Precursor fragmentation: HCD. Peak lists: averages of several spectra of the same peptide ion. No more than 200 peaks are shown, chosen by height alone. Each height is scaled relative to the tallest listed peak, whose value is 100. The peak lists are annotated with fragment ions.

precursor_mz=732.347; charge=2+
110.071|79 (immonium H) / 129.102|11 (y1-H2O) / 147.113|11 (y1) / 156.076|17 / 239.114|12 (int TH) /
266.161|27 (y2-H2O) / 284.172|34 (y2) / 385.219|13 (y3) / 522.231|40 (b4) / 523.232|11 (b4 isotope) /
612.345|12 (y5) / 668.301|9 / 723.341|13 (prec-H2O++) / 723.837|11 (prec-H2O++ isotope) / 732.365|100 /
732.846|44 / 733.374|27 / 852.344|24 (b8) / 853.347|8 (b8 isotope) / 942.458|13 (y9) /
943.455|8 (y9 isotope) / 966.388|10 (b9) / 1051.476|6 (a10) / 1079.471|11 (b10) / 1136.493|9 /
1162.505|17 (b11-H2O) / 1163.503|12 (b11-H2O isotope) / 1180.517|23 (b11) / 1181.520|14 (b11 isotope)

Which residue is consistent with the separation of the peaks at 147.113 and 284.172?
For a gap of 137.059, the match is histidine (H), with residue mass 137.059.

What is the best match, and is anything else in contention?
RYSDGSAN[+0.9840]NLTHK
Certainty: near certain, 98%

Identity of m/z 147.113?
m/z: 147.113 | Ion: y1 | Description: the last residue (K), charge 1+